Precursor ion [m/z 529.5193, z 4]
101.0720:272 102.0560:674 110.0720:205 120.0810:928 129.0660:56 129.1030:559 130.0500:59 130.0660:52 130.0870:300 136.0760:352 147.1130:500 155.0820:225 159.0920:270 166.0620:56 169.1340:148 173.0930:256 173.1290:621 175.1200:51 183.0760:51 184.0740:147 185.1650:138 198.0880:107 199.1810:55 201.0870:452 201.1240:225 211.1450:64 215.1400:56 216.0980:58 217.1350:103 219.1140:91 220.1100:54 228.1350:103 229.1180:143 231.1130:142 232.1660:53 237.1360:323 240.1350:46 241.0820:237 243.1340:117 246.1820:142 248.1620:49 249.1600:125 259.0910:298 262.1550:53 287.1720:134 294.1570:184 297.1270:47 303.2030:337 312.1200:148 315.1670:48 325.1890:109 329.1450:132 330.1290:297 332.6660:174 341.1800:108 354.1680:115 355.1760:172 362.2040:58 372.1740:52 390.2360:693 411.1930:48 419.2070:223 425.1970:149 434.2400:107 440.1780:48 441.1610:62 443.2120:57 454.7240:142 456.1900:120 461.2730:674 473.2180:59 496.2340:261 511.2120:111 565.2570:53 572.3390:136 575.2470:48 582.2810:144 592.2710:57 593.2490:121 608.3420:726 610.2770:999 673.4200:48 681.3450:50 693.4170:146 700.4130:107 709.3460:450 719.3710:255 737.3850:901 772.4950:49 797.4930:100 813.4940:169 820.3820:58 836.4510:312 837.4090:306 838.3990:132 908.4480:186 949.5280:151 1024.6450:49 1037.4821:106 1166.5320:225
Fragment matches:
101.07  imm. Q
102.06  imm. E
110.07  imm. H
120.08  imm. F
129.10  y1-H2O
130.09  y1-NH3
147.11  y1
173.09  internal-AE-CO
183.08  internal-AE-H2O
198.09  internal-ASG-H2O
201.09  internal-AE
201.12  internal-VE-CO
215.14  internal-EL-CO
216.10  internal-ASG
219.11  internal-FA
228.14  internal-VQ
229.12  internal-VE
237.14  b2
241.08  internal-EE-H2O
243.13  internal-EL
246.18  y2
259.09  internal-EE
294.16  b3
297.13  b6-NH3++
303.20  y3
312.12  internal-AEE-H2O
315.17  internal-ASGV
329.15  internal-QAE
330.13  internal-AEE
355.18  b7++
390.24  y4
419.21  b8++
425.20  b4
443.21  internal-AEEL
454.72  b9++
461.27  y5
496.23  b5
582.28  a6
592.27  b6-H2O
593.25  b6-NH3
608.34  y6
610.28  b6
709.35  b7
719.37  y7-H2O
737.39  y7
820.38  b8-NH3
836.45  y8
837.41  b8
908.45  b9
1037.48  b10
1166.53  b11
Best match: VHGMANVQAEELVEFASGVK
Estimated probability: 99%
Molecular formula: C92H147N25O30S | Calculated mass: 2114.0466 Da | Mass error: +0.7 ppm | Backbone bonds with an ion: 18 of 19 | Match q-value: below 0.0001 | Protein: ATP synthase subunit alpha, mitochondrial (atp-1, P37211) | Protein positions: 82-101 | Taxon: Neurospora crassa | Precursor neutral mass: 2114.048 Da

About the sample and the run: The sample was sourced from Neurospora crassa. Conditions of this sample: strain: FGSC 2489; genotype: wild type; medium: Vogel's salts, pre-grown on 2% sucrose; treatment: D-xylose; dose: 2 mM; time: 2 minute. Enzymatic digestion was performed using trypsin. The mass spectrometer was Q Exactive.